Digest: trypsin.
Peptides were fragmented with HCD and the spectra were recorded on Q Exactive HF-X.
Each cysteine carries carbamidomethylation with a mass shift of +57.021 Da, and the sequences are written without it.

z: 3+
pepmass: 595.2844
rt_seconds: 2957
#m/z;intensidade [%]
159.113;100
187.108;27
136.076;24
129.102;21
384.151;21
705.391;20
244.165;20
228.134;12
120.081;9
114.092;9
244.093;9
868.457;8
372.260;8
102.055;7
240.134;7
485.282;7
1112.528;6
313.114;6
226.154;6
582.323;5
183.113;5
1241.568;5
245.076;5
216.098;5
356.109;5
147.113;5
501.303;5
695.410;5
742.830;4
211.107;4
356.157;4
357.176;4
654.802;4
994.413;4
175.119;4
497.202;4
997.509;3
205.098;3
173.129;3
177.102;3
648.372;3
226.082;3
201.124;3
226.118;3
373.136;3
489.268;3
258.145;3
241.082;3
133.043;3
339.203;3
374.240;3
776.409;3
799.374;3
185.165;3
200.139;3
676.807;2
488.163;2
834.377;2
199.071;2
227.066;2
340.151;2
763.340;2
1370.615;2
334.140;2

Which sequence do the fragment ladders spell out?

Neutral mass 1782.831 Da (precursor m/z 595.2844, 3+).

We read the y series from the C-terminus, starting from water plus a proton (19.018):
y1 147.113: +128.095 = K
y2 244.165: +97.052 = P
y3 372.260: +128.095 = K
y4 501.303: +129.043 = E
y5 648.372: +147.069 = F
y6 705.391: +57.019 = G
y7 868.457: +163.066 = Y
y8 997.509: +129.052 = E
y9 1112.528: +115.019 = D
y10 1241.568: +129.040 = E
y11 1370.615: +129.047 = E
Delta (MH+ - last y): 413.22 = a stretch that the mass alone does not identify

From these steps alone: [gap 413.22]EEDEYGFEKPK.

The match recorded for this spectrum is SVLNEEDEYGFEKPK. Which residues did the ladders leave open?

413.22 = SVLN (calculated 413.227)
Calculated mass 1782.831 Da; observed 1782.831 Da.

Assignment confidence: very high, 99%
Annotation: y1 147.113; y2 244.165; y3 372.260; y4 501.303; y5 648.372; y6 705.391; y7 868.457; y8 997.509; y9 1112.528; y10 1241.568; y11 1370.615; y12^2 742.830; y13^2 799.374; b2 187.108; y1-H2O 129.102; y2-H2O 226.154; y11-H2O^2 676.807; a2 159.113; internal GF-CO 177.102; internal LN-CO 200.139; internal GF 205.098; internal NE-CO 216.098; internal NE-H2O 226.082; internal ED-H2O 227.066; internal LN 228.134; internal EK-H2O 240.134; internal NE 244.093; internal ED 245.076; internal EK 258.145; internal GFE 334.140; internal LNE 357.176; internal NEE 373.136; internal NEED 488.163; internal EYGF 497.202; imm E 102.055; imm F 120.081; imm Y 136.076